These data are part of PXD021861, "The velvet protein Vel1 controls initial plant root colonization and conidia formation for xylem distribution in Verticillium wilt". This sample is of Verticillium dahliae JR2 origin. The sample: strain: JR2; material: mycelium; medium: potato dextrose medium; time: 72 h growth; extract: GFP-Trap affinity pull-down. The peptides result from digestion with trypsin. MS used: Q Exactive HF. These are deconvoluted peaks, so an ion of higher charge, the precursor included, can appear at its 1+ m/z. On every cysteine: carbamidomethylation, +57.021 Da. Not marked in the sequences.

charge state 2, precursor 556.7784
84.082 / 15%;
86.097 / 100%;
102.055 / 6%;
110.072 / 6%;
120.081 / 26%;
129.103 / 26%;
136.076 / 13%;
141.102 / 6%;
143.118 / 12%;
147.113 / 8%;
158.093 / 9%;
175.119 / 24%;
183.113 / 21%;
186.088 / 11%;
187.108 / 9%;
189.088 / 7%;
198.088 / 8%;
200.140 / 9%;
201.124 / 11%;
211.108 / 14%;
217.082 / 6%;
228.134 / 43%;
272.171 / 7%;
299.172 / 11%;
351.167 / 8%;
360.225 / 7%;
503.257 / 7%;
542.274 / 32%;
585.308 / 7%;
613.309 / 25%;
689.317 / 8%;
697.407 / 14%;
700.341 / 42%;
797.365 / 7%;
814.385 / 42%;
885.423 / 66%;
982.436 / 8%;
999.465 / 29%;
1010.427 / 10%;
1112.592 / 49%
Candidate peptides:
1. INANSAGFYR (prob. 99%)
Elemental formula: C49H73N15O15
Calculated monoisotopic mass: 1111.5411 Da
Intensity explained: 67%
Bond coverage: 7 of 9
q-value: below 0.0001
Order not shown by the fragments: G7-Y9
Assigned peaks: 86.097 is L/I immonium; 120.081 is F immonium; 136.076 is Y immonium; 158.093 is y1-NH3; 175.119 is y1; 186.088 is internal-NA; 200.140 is a2; 211.108 is b2-NH3; 228.134 is b2; 299.172 is b3; 542.274 is y4; 613.309 is y5; 700.341 is y6; 797.365 is y7-NH3; 814.385 is y7; 885.423 is y8; 982.436 is y9-NH3; 999.465 is y9